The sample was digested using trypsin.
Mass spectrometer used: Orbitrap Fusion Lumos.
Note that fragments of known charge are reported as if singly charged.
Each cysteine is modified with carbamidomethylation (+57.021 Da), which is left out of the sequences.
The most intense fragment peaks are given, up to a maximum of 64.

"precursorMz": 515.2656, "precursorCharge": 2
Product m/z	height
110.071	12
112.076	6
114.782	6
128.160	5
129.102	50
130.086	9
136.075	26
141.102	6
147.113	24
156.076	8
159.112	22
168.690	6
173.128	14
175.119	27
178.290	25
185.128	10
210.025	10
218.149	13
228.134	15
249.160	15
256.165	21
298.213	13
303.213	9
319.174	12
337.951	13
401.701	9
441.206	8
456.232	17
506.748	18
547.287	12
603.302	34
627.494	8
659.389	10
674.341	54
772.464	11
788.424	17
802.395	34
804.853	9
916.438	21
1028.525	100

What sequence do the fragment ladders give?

Precursor (2+) at m/z 515.2656: neutral mass 1028.517 Da.

Series: y; read from: C-terminus; start: water plus a proton (19.018):
y1 175.119: +156.101 = R
y3 319.174: +144.055 = a gap, perhaps G + S
y4 456.232: +137.058 = H
y5 603.302: +147.070 = F
y6 674.341: +71.039 = A
y7 802.395: +128.054 = Q
y8 916.438: +114.043 = N
Subtracting the last y ion from MH+: 113.09 = L/I

Result: LNQAFH[144.055]R, incomplete where a mass is shown. Any L could be I.

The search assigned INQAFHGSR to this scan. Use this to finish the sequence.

GS weighs 144.053, for the gap of 144.055.
The peptide's calculated mass is 1028.515 Da.

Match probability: 99%
Assigned peaks:
mz,ion
674.34,y6
802.40,y7
603.30,y5
175.12,y1
916.44,y8
506.75,precursor-NH3(2+)
456.23,y4
228.13,b2
319.17,y3
110.07,imm(H)
401.70,y7(2+)